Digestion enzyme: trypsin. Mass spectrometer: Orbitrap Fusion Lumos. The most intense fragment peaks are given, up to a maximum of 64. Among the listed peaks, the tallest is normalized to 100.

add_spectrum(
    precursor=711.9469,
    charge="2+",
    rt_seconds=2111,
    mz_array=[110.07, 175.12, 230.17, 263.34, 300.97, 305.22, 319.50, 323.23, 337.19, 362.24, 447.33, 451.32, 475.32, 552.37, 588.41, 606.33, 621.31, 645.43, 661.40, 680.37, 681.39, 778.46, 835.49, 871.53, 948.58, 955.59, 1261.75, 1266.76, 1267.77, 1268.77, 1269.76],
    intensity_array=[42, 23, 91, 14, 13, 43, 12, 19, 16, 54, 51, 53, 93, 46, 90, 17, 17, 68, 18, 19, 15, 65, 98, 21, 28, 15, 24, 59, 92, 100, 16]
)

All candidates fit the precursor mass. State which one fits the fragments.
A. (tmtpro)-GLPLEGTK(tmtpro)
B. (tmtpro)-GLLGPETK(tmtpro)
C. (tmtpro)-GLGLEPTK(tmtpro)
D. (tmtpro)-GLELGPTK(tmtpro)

B. b and y ions that find a matching peak: 6 for A, 10 for B, 8 for C and 6 for D.

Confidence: high, 99%
Assignments: 305.22 = tag ion, 362.24 = b1, 447.33 = a2, 451.32 = y1, 475.32 = b2, 552.37 = y2, 588.41 = b3, 645.43 = b4, 778.46 = y4, 835.49 = y5, 871.53 = b6, 948.58 = y6